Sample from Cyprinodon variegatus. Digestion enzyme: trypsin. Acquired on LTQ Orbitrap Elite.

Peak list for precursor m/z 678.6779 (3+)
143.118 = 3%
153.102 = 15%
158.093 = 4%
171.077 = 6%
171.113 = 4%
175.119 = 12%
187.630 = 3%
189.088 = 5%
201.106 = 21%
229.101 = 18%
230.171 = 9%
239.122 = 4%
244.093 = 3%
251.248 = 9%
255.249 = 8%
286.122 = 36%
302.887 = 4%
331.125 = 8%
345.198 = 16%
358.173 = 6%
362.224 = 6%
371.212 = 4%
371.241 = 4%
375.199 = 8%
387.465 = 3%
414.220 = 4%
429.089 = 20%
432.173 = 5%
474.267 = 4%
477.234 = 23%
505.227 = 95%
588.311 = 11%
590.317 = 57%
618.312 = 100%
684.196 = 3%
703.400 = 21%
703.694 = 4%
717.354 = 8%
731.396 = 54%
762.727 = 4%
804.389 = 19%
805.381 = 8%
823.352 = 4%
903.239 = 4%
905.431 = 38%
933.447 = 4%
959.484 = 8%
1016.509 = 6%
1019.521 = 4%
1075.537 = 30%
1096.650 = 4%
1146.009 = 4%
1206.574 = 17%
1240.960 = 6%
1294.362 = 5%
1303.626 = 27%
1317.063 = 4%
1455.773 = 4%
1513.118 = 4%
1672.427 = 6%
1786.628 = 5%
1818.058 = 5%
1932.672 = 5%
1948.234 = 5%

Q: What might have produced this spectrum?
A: {"[+229.1629]-DC[+57.0215]LIPMGITSENVAER": 0.99}

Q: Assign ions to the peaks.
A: [(175.119, "y1"), (375.199, "y3"), (474.267, "y4"), (588.311, "y5"), (717.354, "y6"), (804.389, "y7"), (905.431, "y8"), (1075.537, "y10"), (1206.574, "y11"), (1303.626, "y12"), (345.198, "b1"), (505.227, "b2"), (618.312, "b3"), (731.396, "b4"), (959.484, "b6"), (1016.509, "b7"), (158.093, "y1-NH3"), (358.173, "y3-NH3"), (477.234, "a2"), (590.317, "a3"), (703.400, "a4"), (143.118, "int(GI-CO)"), (171.077, "int(TS-H2O)"), (171.113, "int(GI)"), (189.088, "int(TS)"), (201.106, "int(PM-CO)"), (229.101, "int(PM)"), (244.093, "int(EN)"), (286.122, "int(PMG)"), (331.125, "int(SEN)"), (432.173, "int(TSEN)"), (230.171, "whole tag")]

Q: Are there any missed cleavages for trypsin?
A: No missed cleavages.